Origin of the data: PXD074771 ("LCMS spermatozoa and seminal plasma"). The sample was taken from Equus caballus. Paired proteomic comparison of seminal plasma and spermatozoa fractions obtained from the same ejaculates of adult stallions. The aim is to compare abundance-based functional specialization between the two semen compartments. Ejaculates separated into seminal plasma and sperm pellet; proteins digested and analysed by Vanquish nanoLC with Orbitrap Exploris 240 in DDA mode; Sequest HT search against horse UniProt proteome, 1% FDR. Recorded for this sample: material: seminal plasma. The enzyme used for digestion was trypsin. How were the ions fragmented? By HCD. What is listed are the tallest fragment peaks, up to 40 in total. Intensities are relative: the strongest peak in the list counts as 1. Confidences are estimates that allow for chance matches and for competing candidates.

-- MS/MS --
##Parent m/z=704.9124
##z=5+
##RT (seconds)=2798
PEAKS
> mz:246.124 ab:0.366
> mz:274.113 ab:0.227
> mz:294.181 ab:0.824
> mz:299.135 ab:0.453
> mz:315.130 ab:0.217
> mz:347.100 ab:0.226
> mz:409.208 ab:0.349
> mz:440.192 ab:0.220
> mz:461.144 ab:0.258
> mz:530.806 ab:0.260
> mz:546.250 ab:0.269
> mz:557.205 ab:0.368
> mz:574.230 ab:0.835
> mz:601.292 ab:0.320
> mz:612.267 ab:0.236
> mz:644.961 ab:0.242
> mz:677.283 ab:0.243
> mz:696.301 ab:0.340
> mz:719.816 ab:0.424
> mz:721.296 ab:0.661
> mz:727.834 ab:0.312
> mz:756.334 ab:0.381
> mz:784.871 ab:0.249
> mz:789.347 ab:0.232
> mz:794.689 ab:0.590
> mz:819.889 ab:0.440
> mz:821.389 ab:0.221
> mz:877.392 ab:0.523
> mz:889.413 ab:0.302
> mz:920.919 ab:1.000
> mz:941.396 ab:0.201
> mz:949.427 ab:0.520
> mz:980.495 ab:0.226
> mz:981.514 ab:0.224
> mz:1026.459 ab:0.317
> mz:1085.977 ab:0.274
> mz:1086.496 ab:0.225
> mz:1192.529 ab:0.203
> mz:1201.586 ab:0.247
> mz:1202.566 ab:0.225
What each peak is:
m/z 294.181: y2 +FK
m/z 409.208: y3 +D
m/z 889.413: y7
m/z 1026.459: y8 +H
m/z 727.834: y11^2 +QNW
m/z 819.889: y13^2 +AI
m/z 949.427: y15^2 +SD(cam)
m/z 1085.977: y17^2 +SW
m/z 794.689: y19^3 +PN
m/z 347.100: b3 +C(cam)GE
m/z 461.144: b4 +N
m/z 574.230: b5 +L
m/z 721.296: b6 +F
m/z 557.205: b5-NH3
m/z 299.135: int(PNS)
Best match: C(cam)GENLFMSSIPNSWSD(cam)AIQNWHDEVHDFK [0.30] or other [0.70]
Observed mass: 3519.526 Da